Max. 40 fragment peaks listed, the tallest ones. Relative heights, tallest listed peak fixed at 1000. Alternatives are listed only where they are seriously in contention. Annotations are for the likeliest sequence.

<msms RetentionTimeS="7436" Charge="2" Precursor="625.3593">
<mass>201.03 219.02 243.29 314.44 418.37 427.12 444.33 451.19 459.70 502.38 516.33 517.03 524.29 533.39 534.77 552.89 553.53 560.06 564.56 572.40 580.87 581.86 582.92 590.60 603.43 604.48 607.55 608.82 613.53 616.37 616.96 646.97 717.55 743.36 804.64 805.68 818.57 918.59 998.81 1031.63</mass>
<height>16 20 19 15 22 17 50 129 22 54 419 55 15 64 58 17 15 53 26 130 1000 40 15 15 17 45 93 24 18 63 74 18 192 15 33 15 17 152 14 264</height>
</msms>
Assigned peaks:
219.02  y2
418.37  b1
516.33  y5-NH3
533.39  y5
604.48  b2
616.37  precursor-H2O++
717.55  b3
804.64  b4
805.68  b4 M+1
918.59  b5
1031.63  b6
Best match: [TMTpro]-LWISNLEA
Certainty: 99%
Chemical formula: C52[13C]7H93N11[15N]2O16
Theoretical neutral mass: 1248.7039 Da
Explained intensity: 39%
Bonds covered: 6 of 7
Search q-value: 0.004
Protein match: Regulator of G-protein signaling 9 (Rgs9, O54828)
Species: Mus musculus
Cleavage: one end was not made by the enzyme

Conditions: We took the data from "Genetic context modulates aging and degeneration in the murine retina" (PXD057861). Species: Mus musculus. Recorded for this sample: material: retina; mixed conditions: nine mouse strains at 4, 12 and 18 months, both sexes, plus pooled carrier channel. The proteins had been digested by trypsin. Acquired on Orbitrap Eclipse with CID. Fragment m/z values are accurate only to about 0.5.